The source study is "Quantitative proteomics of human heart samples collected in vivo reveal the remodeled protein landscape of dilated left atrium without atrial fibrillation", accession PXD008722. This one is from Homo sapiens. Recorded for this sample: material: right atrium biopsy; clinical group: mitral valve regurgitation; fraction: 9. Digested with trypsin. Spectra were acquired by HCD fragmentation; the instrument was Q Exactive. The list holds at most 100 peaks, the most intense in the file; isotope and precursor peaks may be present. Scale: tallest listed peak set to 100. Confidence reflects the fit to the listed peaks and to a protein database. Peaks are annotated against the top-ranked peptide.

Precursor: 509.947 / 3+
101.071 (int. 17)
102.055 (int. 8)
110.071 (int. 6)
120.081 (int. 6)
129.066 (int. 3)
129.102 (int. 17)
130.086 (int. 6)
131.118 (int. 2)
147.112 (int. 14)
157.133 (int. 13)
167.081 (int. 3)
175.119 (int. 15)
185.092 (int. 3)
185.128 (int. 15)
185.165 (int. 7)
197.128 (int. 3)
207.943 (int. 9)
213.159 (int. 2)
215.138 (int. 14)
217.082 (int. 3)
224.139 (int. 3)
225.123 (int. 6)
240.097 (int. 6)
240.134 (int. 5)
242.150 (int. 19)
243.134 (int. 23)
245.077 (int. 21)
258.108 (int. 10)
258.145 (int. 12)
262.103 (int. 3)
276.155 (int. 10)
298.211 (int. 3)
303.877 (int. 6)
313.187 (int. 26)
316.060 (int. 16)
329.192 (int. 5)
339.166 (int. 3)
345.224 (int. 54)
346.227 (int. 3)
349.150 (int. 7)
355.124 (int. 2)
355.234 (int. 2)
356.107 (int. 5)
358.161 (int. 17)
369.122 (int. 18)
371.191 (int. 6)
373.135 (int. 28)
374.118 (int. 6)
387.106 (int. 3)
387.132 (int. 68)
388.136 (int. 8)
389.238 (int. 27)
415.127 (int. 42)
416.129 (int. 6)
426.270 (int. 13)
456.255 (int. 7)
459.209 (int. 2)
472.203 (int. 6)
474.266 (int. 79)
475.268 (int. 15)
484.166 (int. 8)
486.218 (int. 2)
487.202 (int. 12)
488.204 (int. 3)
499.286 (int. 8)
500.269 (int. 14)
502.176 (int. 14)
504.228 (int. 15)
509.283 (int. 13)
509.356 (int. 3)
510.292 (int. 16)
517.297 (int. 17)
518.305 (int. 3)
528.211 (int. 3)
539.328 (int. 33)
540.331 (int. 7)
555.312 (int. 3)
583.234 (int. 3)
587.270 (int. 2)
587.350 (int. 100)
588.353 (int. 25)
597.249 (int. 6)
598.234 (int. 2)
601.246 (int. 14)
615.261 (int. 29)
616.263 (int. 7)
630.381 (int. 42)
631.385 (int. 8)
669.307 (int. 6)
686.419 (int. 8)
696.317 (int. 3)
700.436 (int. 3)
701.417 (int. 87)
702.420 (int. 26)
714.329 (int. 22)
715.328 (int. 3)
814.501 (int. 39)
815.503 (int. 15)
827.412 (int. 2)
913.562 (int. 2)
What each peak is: 147.112 is y1; 276.155 is y2; 389.238 is y3; 517.297 is y4; 630.381 is y5; 701.417 is y6; 814.501 is y7; 913.562 is y8; 243.134 is b2; 358.161 is b3; 487.202 is b4; 615.261 is b5; 714.329 is b6; 827.412 is b7; 129.102 is y1-H2O; 130.086 is y1-NH3; 258.145 is y2-H2O; 499.286 is y4-H2O; 500.269 is y4-NH3; 225.123 is b2-H2O; 597.249 is b5-H2O; 598.234 is b5-NH3; 696.317 is b6-H2O; 215.138 is a2; 459.209 is a4; 587.270 is a5; 298.211 is internal LAL; 313.187 is internal ALQ; 355.124 is internal DEQ-H2O; 355.234 is internal LQL; 356.107 is internal EDE-H2O; 371.191 is internal QLQ[Deamidated]; 373.135 is internal DEQ; 374.118 is internal EDE; 426.270 is internal LALQ; 472.203 is internal DEQV; 502.176 is internal EDEQ; 101.071 is imm Q; 102.055 is imm E; 488.204 is b4 isotope; 518.305 is y4 isotope; 616.263 is b5 isotope; 631.385 is y5 isotope; 702.420 is y6 isotope; 715.328 is b6 isotope; 815.503 is y7 isotope
Likeliest peptide: IEDEQVLALQLQ[Deamidated]K
ID confidence: firm, 99%
Alternatives: none
Modifications: deamidation on Q12
Elemental formula: C67H114N16O24
Calculated mass: 1526.8192 Da
Matched intensity: 46%
Bond coverage: 11 of 12
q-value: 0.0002
Protein: Myosin-6 (MYH6, P13533)
Protein's organism: Homo sapiens